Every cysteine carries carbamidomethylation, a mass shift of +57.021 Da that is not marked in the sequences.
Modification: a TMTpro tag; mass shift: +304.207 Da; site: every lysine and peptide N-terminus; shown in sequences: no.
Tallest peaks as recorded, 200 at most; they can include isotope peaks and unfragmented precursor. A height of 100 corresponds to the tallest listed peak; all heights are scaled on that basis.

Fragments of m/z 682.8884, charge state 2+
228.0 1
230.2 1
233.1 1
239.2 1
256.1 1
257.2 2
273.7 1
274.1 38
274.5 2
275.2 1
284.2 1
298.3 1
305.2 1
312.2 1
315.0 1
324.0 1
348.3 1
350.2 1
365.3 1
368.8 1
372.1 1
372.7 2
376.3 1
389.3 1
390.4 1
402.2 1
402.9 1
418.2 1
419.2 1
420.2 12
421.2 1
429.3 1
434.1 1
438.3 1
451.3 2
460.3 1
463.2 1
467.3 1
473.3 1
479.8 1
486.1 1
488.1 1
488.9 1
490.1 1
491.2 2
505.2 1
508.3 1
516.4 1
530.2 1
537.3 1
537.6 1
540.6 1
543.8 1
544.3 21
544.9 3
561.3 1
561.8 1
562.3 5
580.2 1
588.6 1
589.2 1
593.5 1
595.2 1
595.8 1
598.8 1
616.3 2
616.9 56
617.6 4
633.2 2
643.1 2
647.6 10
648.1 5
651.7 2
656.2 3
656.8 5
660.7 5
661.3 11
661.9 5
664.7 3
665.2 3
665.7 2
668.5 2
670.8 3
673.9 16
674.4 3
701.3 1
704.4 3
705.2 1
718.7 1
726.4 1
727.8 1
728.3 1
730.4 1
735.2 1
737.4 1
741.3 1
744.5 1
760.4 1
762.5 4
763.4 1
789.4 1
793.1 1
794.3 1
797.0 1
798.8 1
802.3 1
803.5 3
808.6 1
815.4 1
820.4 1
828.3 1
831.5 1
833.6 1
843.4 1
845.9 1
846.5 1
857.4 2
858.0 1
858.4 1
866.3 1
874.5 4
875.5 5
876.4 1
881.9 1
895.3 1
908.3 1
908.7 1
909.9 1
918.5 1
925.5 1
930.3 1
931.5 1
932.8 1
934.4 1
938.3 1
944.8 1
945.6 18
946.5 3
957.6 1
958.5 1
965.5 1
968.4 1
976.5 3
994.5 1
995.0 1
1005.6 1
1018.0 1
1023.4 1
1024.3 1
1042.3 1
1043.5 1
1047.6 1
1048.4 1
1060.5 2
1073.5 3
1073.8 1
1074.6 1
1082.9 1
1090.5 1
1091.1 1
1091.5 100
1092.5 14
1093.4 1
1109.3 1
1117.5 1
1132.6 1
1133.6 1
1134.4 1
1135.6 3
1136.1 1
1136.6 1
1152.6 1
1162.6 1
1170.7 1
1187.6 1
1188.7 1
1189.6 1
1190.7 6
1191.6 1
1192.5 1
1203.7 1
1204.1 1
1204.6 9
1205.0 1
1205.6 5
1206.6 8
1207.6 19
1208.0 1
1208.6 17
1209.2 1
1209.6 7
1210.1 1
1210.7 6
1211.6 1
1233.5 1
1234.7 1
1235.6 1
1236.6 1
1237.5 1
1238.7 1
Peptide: DAAVTLTDVR
Probability correct: 0.99
PTMs: only the fixed ones
Molecular formula: C52[13C]7H102N14[15N]2O20
Theoretical neutral mass: 1363.7632 Da
Precursor mass error: -0.7 ppm
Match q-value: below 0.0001
Precursor neutral mass: 1363.762 Da
Order taken from the database: none
Explained peaks: [(257.2, "y2-NH3"), (274.1, "y2"), (420.2, "b1"), (421.2, "b1 13C"), (491.2, "b2"), (544.3, "b3-H2O"), (562.3, "b3"), (661.3, "b4"), (673.9, "precursor-H2O 2+"), (704.4, "y6"), (705.2, "y6 13C"), (762.5, "b5"), (763.4, "b5 13C"), (803.5, "y7"), (874.5, "y8"), (875.5, "b6"), (876.4, "b6 13C"), (945.6, "y9"), (946.5, "y9 13C"), (976.5, "b7"), (1073.5, "b8-H2O"), (1091.5, "b8"), (1092.5, "b8 13C"), (1190.7, "b9"), (1191.6, "b9 13C")]

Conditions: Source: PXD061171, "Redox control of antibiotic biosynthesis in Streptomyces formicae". The sample is from Streptomyces formicae. Conditions of this sample: material: whole-cell biomass; medium: SFM agar; time: 5 days growth. Cleaved with trypsin. Recorded with CID fragmentation (instrument: Orbitrap Eclipse). Fragments were measured at unit resolution, so match them within 0.5 m/z.